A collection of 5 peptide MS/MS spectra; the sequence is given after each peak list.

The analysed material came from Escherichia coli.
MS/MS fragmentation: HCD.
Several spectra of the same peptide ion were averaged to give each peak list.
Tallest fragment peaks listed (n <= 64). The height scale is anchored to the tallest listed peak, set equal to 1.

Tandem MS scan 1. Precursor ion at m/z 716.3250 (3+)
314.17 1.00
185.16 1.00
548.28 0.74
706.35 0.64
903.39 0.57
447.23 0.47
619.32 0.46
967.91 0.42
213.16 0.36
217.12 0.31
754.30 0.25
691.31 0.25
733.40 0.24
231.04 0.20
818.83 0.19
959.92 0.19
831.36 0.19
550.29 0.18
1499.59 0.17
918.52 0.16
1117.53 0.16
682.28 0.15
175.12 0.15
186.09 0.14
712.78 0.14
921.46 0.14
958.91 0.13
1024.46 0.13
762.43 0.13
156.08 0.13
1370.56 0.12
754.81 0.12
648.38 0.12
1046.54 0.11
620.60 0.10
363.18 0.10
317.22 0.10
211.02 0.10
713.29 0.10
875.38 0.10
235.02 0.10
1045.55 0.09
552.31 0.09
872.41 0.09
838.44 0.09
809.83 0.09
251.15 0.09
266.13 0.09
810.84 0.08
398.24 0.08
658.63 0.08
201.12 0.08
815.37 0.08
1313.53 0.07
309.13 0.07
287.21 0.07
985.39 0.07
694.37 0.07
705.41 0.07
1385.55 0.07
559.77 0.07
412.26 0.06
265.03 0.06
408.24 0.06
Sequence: VLGQLHGGPSSC[Glutathione]SATGTNR
Confidence: secure, 99%
Competing matches: n/a
Modifications: glutathionylation on C12
Theoretical neutral mass: 2145.9531 Da
Backbone bonds with an ion: 12 of 18
Peak identities:
314.17 1.00 "unknown"
185.16 1.00 "a(2)"
548.28 0.74 "y(5)"
706.35 0.64 "y(7)"
903.39 0.57 "unknown"
447.23 0.47 "y(4)"
619.32 0.46 "y(6)"
967.91 0.42 "y(17)^2"
213.16 0.36 "b(2)"
217.12 0.31 "unknown"
754.30 0.25 "unknown"
691.31 0.25 "unknown"
733.40 0.24 "unknown"
231.04 0.20 "unknown"
818.83 0.19 "y(14)^2"
959.92 0.19 "unknown"
831.36 0.19 "unknown"
550.29 0.18 "unknown"
1499.59 0.17 "y(13)"
918.52 0.16 "unknown"
1117.53 0.16 "unknown"
682.28 0.15 "unknown"
175.12 0.15 "y(1)"
186.09 0.14 "internal GQ"
712.78 0.14 "unknown"
921.46 0.14 "unknown"
958.91 0.13 "y(17)-H2O^2"
1024.46 0.13 "y(18)^2"
762.43 0.13 "b(8)"
156.08 0.13 "unknown"
1370.56 0.12 "unknown"
754.81 0.12 "unknown"
648.38 0.12 "b(6)"
1046.54 0.11 "unknown"
620.60 0.10 "unknown"
363.18 0.10 "unknown"
317.22 0.10 "unknown"
211.02 0.10 "unknown"
713.29 0.10 "unknown"
875.38 0.10 "y(15)^2"
235.02 0.10 "unknown"
1045.55 0.09 "unknown"
552.31 0.09 "unknown"
872.41 0.09 "unknown"
838.44 0.09 "unknown"
809.83 0.09 "y(14)-H2O^2"
251.15 0.09 "internal LH"
266.13 0.09 "y(5)-NH3^2"
810.84 0.08 "unknown"
398.24 0.08 "b(4)"
658.63 0.08 "unknown"
201.12 0.08 "unknown"
815.37 0.08 "unknown"
1313.53 0.07 "unknown"
309.13 0.07 "unknown"
287.21 0.07 "unknown"
985.39 0.07 "unknown"
694.37 0.07 "unknown"
705.41 0.07 "b(7)"
1385.55 0.07 "y(11)"
559.77 0.07 "unknown"
412.26 0.06 "internal LGQL"
265.03 0.06 "unknown"
408.24 0.06 "unknown"

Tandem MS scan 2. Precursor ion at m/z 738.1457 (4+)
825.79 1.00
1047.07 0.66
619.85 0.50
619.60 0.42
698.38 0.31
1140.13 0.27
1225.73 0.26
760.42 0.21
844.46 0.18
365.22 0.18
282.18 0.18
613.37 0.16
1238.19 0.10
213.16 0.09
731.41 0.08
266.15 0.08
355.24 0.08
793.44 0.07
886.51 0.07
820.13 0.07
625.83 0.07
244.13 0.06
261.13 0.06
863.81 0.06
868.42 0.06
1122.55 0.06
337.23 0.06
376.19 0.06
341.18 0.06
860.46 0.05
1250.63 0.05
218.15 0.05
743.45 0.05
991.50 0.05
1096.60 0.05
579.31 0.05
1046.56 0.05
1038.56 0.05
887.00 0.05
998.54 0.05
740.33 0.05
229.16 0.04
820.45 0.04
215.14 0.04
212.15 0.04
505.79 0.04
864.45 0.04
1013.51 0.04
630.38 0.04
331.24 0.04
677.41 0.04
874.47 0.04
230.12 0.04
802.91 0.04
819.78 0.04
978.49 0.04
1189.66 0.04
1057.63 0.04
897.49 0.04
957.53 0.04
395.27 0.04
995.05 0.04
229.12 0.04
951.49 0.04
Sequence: ALPLPVSVPSHC[Sulfo]ALMKPAADKLAVELAK
Confidence: probable, 90%
Competing matches: n/a
Modifications: sulfation on C12
Theoretical neutral mass: 2948.5537 Da
Backbone bonds with an ion: 9 of 27
Protein: Malonyl CoA-acyl carrier protein transacylase (fabD, P0AAI9)
Species: Escherichia coli
Peak identities:
825.79 1.00 "unknown"
1047.07 0.66 "unknown"
619.85 0.50 "unknown"
619.60 0.42 "unknown"
698.38 0.31 "unknown"
1140.13 0.27 "unknown"
1225.73 0.26 "y(12)"
760.42 0.21 "unknown"
844.46 0.18 "unknown"
365.22 0.18 "unknown"
282.18 0.18 "b(3)"
613.37 0.16 "y(12)^2"
1238.19 0.10 "unknown"
213.16 0.09 "unknown"
731.41 0.08 "unknown"
266.15 0.08 "unknown"
355.24 0.08 "unknown"
793.44 0.07 "unknown"
886.51 0.07 "unknown"
820.13 0.07 "unknown"
625.83 0.07 "unknown"
244.13 0.06 "unknown"
261.13 0.06 "unknown"
863.81 0.06 "unknown"
868.42 0.06 "unknown"
1122.55 0.06 "unknown"
337.23 0.06 "unknown"
376.19 0.06 "unknown"
341.18 0.06 "unknown"
860.46 0.05 "unknown"
1250.63 0.05 "unknown"
218.15 0.05 "y(2)"
743.45 0.05 "y(7)"
991.50 0.05 "unknown"
1096.60 0.05 "unknown"
579.31 0.05 "unknown"
1046.56 0.05 "unknown"
1038.56 0.05 "unknown"
887.00 0.05 "unknown"
998.54 0.05 "unknown"
740.33 0.05 "unknown"
229.16 0.04 "unknown"
820.45 0.04 "unknown"
215.14 0.04 "unknown"
212.15 0.04 "unknown"
505.79 0.04 "unknown"
864.45 0.04 "unknown"
1013.51 0.04 "unknown"
630.38 0.04 "y(6)"
331.24 0.04 "y(3)"
677.41 0.04 "y(13)^2"
874.47 0.04 "unknown"
230.12 0.04 "unknown"
802.91 0.04 "unknown"
819.78 0.04 "unknown"
978.49 0.04 "unknown"
1189.66 0.04 "unknown"
1057.63 0.04 "y(10)"
897.49 0.04 "unknown"
957.53 0.04 "unknown"
395.27 0.04 "b(4)"
995.05 0.04 "unknown"
229.12 0.04 "unknown"
951.49 0.04 "unknown"

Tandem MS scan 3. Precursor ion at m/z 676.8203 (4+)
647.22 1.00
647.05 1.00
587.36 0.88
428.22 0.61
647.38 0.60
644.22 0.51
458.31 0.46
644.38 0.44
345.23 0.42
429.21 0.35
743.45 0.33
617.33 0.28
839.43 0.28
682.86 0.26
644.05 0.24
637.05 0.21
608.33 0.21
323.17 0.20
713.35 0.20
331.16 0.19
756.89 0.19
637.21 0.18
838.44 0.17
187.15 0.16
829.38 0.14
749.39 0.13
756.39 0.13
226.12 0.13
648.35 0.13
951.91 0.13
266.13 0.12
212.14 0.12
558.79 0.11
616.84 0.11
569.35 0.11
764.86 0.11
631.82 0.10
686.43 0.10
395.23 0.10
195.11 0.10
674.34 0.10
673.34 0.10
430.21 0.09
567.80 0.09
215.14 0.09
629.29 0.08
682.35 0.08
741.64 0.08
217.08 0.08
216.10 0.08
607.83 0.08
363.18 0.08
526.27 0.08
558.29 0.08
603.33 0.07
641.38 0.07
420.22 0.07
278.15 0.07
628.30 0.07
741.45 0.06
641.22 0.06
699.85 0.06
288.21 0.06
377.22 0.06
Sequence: TLKKVEDEDFGYC[Carbamidomethyl]ESC[Carbamidomethyl]GVEIGIR
Confidence: probable, 90%
Competing matches: n/a
Modifications: carbamidomethylation on C13 and carbamidomethylation on C16
Theoretical neutral mass: 2703.2520 Da
Backbone bonds with an ion: 9 of 22
Protein: RNA polymerase-binding transcription factor DksA (dksA, P0ABS1)
Species: Escherichia coli
Peak identities:
647.22 1.00 "unknown"
647.05 1.00 "unknown"
587.36 0.88 "y(5)"
428.22 0.61 "unknown"
647.38 0.60 "unknown"
644.22 0.51 "unknown"
458.31 0.46 "y(4)"
644.38 0.44 "unknown"
345.23 0.42 "y(3)"
429.21 0.35 "unknown"
743.45 0.33 "y(7)"
617.33 0.28 "unknown"
839.43 0.28 "unknown"
682.86 0.26 "unknown"
644.05 0.24 "unknown"
637.05 0.21 "unknown"
608.33 0.21 "unknown"
323.17 0.20 "unknown"
713.35 0.20 "b(12)^2"
331.16 0.19 "unknown"
756.89 0.19 "unknown"
637.21 0.18 "unknown"
838.44 0.17 "unknown"
187.15 0.16 "a(2)"
829.38 0.14 "unknown"
749.39 0.13 "unknown"
756.39 0.13 "unknown"
226.12 0.13 "unknown"
648.35 0.13 "unknown"
951.91 0.13 "unknown"
266.13 0.12 "unknown"
212.14 0.12 "unknown"
558.79 0.11 "unknown"
616.84 0.11 "unknown"
569.35 0.11 "y(5)-H2O"
764.86 0.11 "unknown"
631.82 0.10 "b(11)^2"
686.43 0.10 "y(6)"
395.23 0.10 "unknown"
195.11 0.10 "unknown"
674.34 0.10 "unknown"
673.34 0.10 "unknown"
430.21 0.09 "unknown"
567.80 0.09 "unknown"
215.14 0.09 "b(2)"
629.29 0.08 "unknown"
682.35 0.08 "unknown"
741.64 0.08 "unknown"
217.08 0.08 "unknown"
216.10 0.08 "unknown"
607.83 0.08 "unknown"
363.18 0.08 "unknown"
526.27 0.08 "unknown"
558.29 0.08 "unknown"
603.33 0.07 "unknown"
641.38 0.07 "unknown"
420.22 0.07 "unknown"
278.15 0.07 "unknown"
628.30 0.07 "unknown"
741.45 0.06 "unknown"
641.22 0.06 "unknown"
699.85 0.06 "unknown"
288.21 0.06 "y(2)"
377.22 0.06 "unknown"

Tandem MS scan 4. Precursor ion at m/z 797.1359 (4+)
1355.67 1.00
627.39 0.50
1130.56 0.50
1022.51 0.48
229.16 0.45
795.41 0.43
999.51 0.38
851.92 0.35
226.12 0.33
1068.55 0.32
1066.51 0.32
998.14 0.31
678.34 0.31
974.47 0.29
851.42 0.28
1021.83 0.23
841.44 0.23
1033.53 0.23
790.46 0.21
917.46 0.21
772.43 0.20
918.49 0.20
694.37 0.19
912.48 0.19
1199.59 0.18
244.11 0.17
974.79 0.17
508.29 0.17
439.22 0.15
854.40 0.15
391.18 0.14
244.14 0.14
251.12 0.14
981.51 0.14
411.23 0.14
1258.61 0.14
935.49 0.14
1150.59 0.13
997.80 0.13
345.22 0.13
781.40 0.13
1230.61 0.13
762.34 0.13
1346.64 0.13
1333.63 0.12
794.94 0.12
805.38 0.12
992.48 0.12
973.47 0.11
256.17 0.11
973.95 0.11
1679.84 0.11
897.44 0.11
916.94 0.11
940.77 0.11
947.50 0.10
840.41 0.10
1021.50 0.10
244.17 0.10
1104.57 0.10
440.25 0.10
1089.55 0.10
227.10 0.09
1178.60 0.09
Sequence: IAATM[Oxidation]DNAQKGEIM[Oxidation]PNIPQMSAFWYAVR
Confidence: probable, 90%
Competing matches: n/a
Modifications: oxidation on M5 and oxidation on M14
Theoretical neutral mass: 3184.5144 Da
Backbone bonds with an ion: 11 of 27
Peak identities:
1355.67 1.00 "y(11)"
627.39 0.50 "unknown"
1130.56 0.50 "y(9)"
1022.51 0.48 "unknown"
229.16 0.45 "unknown"
795.41 0.43 "unknown"
999.51 0.38 "y(8)"
851.92 0.35 "unknown"
226.12 0.33 "unknown"
1068.55 0.32 "unknown"
1066.51 0.32 "unknown"
998.14 0.31 "unknown"
678.34 0.31 "y(11)^2"
974.47 0.29 "unknown"
851.42 0.28 "unknown"
1021.83 0.23 "unknown"
841.44 0.23 "y(6)"
1033.53 0.23 "unknown"
790.46 0.21 "unknown"
917.46 0.21 "unknown"
772.43 0.20 "unknown"
918.49 0.20 "unknown"
694.37 0.19 "y(5)"
912.48 0.19 "y(7)"
1199.59 0.18 "unknown"
244.11 0.17 "unknown"
974.79 0.17 "unknown"
508.29 0.17 "y(4)"
439.22 0.15 "unknown"
854.40 0.15 "unknown"
391.18 0.14 "unknown"
244.14 0.14 "unknown"
251.12 0.14 "unknown"
981.51 0.14 "y(8)-H2O"
411.23 0.14 "unknown"
1258.61 0.14 "y(10)"
935.49 0.14 "unknown"
1150.59 0.13 "unknown"
997.80 0.13 "unknown"
345.22 0.13 "y(3)"
781.40 0.13 "unknown"
1230.61 0.13 "unknown"
762.34 0.13 "unknown"
1346.64 0.13 "unknown"
1333.63 0.12 "unknown"
794.94 0.12 "unknown"
805.38 0.12 "unknown"
992.48 0.12 "unknown"
973.47 0.11 "unknown"
256.17 0.11 "b(3)"
973.95 0.11 "unknown"
1679.84 0.11 "y(14)"
897.44 0.11 "unknown"
916.94 0.11 "unknown"
940.77 0.11 "unknown"
947.50 0.10 "unknown"
840.41 0.10 "y(14)^2"
1021.50 0.10 "unknown"
244.17 0.10 "unknown"
1104.57 0.10 "unknown"
440.25 0.10 "b(5)-CH4SO"
1089.55 0.10 "unknown"
227.10 0.09 "unknown"
1178.60 0.09 "unknown"

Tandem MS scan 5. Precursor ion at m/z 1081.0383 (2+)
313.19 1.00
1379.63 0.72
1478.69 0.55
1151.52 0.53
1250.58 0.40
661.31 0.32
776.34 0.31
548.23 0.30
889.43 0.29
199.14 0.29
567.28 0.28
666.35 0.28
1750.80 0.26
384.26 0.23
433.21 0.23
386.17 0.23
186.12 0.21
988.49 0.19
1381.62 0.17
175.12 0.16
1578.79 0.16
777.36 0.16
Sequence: VVNVGDVVEVM[Dioxidation]VLDIDEER
Confidence: secure, 99%
Competing matches: n/a
Modifications: dioxidation on M11
Theoretical neutral mass: 2160.0620 Da
Backbone bonds with an ion: 13 of 18
Protein: Small ribosomal subunit protein bS1 (rpsA, P0AG67)
Species: Escherichia coli
Peak identities:
313.19 1.00 "b(3)"
1379.63 0.72 "y(11)"
1478.69 0.55 "y(12)"
1151.52 0.53 "y(9)"
1250.58 0.40 "y(10)"
661.31 0.32 "y(5)"
776.34 0.31 "y(6)"
548.23 0.30 "y(4)"
889.43 0.29 "y(7)"
199.14 0.29 "b(2)"
567.28 0.28 "b(6)-NH3"
666.35 0.28 "b(7)-NH3"
1750.80 0.26 "unknown"
384.26 0.23 "unknown"
433.21 0.23 "y(3)"
386.17 0.23 "internal NVGD"
186.12 0.21 "unknown"
988.49 0.19 "y(8)"
1381.62 0.17 "unknown"
175.12 0.16 "y(1)"
1578.79 0.16 "unknown"
777.36 0.16 "unknown"